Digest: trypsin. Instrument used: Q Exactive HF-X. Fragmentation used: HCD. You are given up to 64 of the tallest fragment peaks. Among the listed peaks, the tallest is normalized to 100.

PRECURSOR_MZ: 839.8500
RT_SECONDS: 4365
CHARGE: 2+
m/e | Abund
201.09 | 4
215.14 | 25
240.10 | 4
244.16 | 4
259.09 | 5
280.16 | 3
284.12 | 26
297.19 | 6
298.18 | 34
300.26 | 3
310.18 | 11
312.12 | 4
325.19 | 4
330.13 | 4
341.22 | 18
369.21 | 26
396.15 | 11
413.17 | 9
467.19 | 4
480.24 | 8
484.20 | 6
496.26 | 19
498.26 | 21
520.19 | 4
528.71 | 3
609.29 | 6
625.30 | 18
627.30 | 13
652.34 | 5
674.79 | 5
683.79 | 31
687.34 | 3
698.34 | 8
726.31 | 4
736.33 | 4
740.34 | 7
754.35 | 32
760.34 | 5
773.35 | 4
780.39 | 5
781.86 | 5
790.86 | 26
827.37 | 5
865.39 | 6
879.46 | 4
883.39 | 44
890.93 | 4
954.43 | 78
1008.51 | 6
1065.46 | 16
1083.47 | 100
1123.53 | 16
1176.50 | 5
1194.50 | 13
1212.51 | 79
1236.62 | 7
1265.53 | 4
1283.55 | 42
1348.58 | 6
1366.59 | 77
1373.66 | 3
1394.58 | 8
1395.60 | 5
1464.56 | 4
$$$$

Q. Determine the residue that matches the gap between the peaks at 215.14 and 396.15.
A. The spacing of 181.01 matches threonine (T) with phosphorylation, whose residue mass is 181.01.

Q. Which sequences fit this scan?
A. TLT[+79.9663]AEEAEEEWER[+6.0201]
How sure: 0.99

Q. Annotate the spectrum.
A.
  201.09 int. AE
  215.14 b2+
  259.09 int. EE
  298.18 b3-H3PO4+
  310.18 y2+
  312.12 int. AEE-H2O
  330.13 int. AEE
  369.21 b4-H3PO4+
  396.15 b3+
  467.19 b4+
  496.26 y3+
  498.26 b5-H3PO4+
  625.30 y4+
  627.30 b6-H3PO4+
  683.79 y11-H3PO4++
  698.34 b7-H3PO4+
  736.33 y5-H2O+
  740.34 y12-H3PO4++
  754.35 y5+
  790.86 prec-H3PO4++
  827.37 b8-H3PO4+
  865.39 y6-H2O+
  883.39 y6+
  954.43 y7+
  1065.46 y8-H2O+
  1083.47 y8+
  1194.50 y9-H2O+
  1212.51 y9+
  1283.55 y10+
  1366.59 y11-H3PO4+
  1464.56 y11+

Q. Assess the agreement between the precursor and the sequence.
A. That is an error of -0.7 ppm, since the calculated m/z is 839.8506.